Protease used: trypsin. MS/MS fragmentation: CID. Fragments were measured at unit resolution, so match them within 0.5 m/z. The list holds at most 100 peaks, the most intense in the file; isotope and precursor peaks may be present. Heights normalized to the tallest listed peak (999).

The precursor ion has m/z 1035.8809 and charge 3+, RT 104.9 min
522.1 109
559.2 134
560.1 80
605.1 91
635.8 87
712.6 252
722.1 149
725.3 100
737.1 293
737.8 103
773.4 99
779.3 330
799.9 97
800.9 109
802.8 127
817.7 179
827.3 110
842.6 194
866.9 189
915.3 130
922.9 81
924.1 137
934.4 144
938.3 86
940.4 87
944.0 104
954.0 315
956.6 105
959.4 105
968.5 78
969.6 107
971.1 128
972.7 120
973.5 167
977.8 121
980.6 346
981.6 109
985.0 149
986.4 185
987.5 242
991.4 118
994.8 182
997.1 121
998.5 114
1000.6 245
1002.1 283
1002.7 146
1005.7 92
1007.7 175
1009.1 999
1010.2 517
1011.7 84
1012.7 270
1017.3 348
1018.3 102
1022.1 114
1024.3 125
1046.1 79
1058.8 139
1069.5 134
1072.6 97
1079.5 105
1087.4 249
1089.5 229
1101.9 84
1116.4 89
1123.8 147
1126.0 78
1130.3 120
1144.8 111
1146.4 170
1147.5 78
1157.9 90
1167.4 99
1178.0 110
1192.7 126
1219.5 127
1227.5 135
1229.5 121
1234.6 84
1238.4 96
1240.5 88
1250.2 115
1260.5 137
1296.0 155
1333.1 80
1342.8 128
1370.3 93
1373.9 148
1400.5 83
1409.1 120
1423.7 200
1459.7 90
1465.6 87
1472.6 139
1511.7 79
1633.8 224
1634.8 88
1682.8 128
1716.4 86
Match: FQTDIEAGQVGINVPIPVPLPFFSFTGSK
ID confidence: high
Modified residues: none
Molecular formula: C147H221N33O41
Monoisotopic mass: 3104.6223 Da
Share of listed intensity explained: 29%
Backbone bonds with an ion: 12 of 28
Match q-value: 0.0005
Residues whose order the peaks leave open: F1-I5, E6-V10, P15-I16, P17-V18, P21-F22, S24-K29
Fragment assignments: y19++ at 1009.1; y9 at 1017.3; y18++ at 980.6; b14++ at 737.1; b10 at 1089.5; y15 at 1633.8; y13 at 1423.7; y16++ at 866.9; b11 at 1146.4; b14 at 1472.6; y17++ at 924.1; y11 at 1227.5; b16 at 1682.8; y10 at 1130.3; y5-NH3 at 522.1; y9 M+1 at 1018.3; y7 at 773.4; b5 at 605.1; b23++ at 1240.5; y15 M+1 at 1634.8; b11 M+1 at 1147.5